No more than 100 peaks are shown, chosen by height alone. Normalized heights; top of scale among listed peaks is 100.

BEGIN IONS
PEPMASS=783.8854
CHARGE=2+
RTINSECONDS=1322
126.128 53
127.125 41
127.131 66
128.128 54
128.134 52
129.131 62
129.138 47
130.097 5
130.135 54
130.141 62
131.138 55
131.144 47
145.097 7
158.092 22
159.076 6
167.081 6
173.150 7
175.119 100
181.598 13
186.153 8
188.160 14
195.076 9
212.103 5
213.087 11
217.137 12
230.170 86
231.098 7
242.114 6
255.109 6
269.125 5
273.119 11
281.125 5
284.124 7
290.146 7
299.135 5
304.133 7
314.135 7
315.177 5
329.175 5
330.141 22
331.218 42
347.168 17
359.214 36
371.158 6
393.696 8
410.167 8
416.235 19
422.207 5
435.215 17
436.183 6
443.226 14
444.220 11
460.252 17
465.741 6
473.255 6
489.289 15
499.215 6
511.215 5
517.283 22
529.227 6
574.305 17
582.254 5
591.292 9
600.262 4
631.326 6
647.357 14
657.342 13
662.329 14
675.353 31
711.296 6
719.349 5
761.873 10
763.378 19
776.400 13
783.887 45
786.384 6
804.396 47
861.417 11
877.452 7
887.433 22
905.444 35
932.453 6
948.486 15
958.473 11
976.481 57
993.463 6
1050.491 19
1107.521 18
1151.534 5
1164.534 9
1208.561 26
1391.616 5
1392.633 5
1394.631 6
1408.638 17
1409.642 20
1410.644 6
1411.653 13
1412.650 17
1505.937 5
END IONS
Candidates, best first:
- [TMT6plex]-EGTGTETAMIGDR (prob. 0.99)
Molecular formula: C60[13C]4H108N17[15N]O25S | Theoretical neutral mass: 1565.7558 Da | Error: +0.3 ppm | Bonds covered: 12 of 12 | Order not fixed by the main ion series: none
Peak assignments:
- y(1) +R, 175.119
- y(2) +D, 290.146
- y(3) +G, 347.168
- y(4) +I, 460.252
- y(5) +M, 591.292
- y(6) +A, 662.329
- y(7) +T, 763.378
- y(9) +TE, 993.463
- y(10) +G, 1050.491
- y(11) +T, 1151.534
- y(12) +G, 1208.561
- b(1) +[TMT6plex]-E, 359.214
- b(2) +G, 416.235
- b(3) +T, 517.283
- b(4) +G, 574.305
- b(5) +T, 675.353
- b(6) +E, 804.396
- b(7) +T, 905.444
- b(8) +A, 976.481
- b(9) +M, 1107.521
- y(1)-17, 158.092
- y(2)-17, 273.119
- y(3)-17, 330.141
- y(4)-17, 443.226
- b(5)-18, 657.342
- b(6)-18, 786.384
- b(7)-18, 887.433
- b(8)-18, 958.473
- a(1), 331.218
- a(3), 489.289
- a(5), 647.357
- a(6), 776.400
- a(7), 877.452
- a(8), 948.486
- prec^2+, 783.887
- GT internal, 159.076
- TE-18 internal, 213.087
- TE internal, 231.098
- TAM internal, 304.133
- intact tag, 230.170
- tag reporter, 126.128
- tag reporter, 127.125
- tag reporter, 127.131
- tag reporter, 128.128
- tag reporter, 128.134
- tag reporter, 129.131
- tag reporter, 129.138
- tag reporter, 130.135
- tag reporter, 130.141
- tag reporter, 131.138
- tag reporter, 131.144

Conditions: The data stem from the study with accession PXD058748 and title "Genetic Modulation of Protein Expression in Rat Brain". Organism(s): Rattus norvegicus. Sample details: material: whole brain. The protease here was trypsin. Spectra from Orbitrap Fusion, fragmentation method HCD.